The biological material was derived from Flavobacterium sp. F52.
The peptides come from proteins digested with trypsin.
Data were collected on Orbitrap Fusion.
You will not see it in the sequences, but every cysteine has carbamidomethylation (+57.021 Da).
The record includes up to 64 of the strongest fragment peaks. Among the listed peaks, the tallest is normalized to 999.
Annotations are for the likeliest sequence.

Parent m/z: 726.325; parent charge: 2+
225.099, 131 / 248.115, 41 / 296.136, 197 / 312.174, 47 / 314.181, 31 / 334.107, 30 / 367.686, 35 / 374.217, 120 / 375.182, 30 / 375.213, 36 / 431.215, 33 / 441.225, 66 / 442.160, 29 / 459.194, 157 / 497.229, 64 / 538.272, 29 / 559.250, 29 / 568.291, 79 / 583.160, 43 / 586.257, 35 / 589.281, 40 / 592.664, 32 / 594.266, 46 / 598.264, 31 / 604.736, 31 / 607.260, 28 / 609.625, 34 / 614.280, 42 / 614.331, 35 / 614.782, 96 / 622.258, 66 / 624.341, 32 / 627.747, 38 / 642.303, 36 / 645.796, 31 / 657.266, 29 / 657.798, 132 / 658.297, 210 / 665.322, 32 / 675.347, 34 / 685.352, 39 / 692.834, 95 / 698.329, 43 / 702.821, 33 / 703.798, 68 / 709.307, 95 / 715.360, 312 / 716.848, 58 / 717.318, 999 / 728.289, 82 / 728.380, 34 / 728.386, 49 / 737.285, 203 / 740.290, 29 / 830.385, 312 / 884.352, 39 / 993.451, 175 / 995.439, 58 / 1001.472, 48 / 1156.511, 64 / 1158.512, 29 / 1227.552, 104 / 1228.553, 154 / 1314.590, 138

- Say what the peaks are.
  225.099 [b2], 296.136 [b3], 312.174 [y2], 442.160 [internal YYD], 459.194 [b4], 497.229 [y8^2], 568.291 [y5], 594.266 [a5], 614.280 [y10^2], 622.258 [b5], 657.798 [y11^2], 658.297 [y11^2 isotope], 698.329 [y6-NH3], 715.360 [y6], 717.318 [precursor-H2O^2], 737.285 [b6], 830.385 [y7], 884.352 [b7], 993.451 [y8], 1156.511 [y9], 1227.552 [y10], 1228.553 [y10 isotope], 1314.590 [y11]

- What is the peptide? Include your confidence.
  HSAYYDFGAQHR (prob. 99%)

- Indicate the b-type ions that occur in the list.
  b2, b3, b4, b5, b6 and b7.

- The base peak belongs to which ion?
  That's precursor-H2O^2 at m/z 717.318, in other words the whole peptide after loss of water.